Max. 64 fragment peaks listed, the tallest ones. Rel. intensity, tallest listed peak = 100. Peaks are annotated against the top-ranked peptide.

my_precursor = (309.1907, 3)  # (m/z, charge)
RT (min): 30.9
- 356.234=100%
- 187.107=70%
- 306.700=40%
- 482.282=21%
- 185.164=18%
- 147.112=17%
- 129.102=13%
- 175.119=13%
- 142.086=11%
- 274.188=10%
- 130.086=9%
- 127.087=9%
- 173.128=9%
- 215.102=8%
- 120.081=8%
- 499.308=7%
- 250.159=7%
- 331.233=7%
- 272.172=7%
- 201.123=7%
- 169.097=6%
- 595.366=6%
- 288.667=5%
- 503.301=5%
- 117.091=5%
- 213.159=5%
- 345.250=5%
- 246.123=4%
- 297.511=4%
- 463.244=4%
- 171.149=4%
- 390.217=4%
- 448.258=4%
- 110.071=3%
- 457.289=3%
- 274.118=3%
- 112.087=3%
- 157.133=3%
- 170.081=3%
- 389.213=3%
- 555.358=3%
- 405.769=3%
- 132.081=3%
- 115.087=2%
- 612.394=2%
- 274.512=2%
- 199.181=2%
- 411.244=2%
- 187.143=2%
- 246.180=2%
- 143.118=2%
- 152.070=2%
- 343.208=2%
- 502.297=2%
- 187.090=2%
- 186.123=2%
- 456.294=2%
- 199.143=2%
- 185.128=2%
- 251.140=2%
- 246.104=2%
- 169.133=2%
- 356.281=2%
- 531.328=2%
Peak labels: 175.119 [y1 +R]; 272.172 [y2 +P]; 499.308 [y4 +AR]; 250.159 [y4 2+]; 612.394 [y5 +I]; 306.700 [y5 2+]; 356.234 [y6 2+ +V]; 405.769 [y7 2+ +V]; 215.102 [b2 +DV]; 411.244 [y3-NH3]; 482.282 [y4-NH3]; 595.366 [y5-NH3]; 187.107 [a2]; 157.133 [internal IA-CO]; 171.149 [internal VV-CO]; 185.128 [internal IA]; 185.164 [internal VI-CO]; 199.143 [internal VV]; 213.159 [internal VI]; 112.087 [imm R-NH3]
Proposed peptides:
1. DVVIARPR - secure
Error: -0.2 ppm
Matched intensity: 62%
Cleavages seen: 6 of 7
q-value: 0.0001
Neutral mass: 924.550 Da
Order not shown by the fragments: A5-R6

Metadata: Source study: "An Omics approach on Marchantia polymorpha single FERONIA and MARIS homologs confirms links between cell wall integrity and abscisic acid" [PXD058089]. The specimen is from Marchantia polymorpha. Sample details: run type: fraction series; material: thallus with rhizoids; pooled conditions: Tak-1, Tak-2, Mpfer-1, Mpmri-1; extract: strong cation exchange fractionation; fraction: SCX fraction 8. Proteolysis: trypsin. Spectra were recorded on Q Exactive Plus using HCD fragmentation.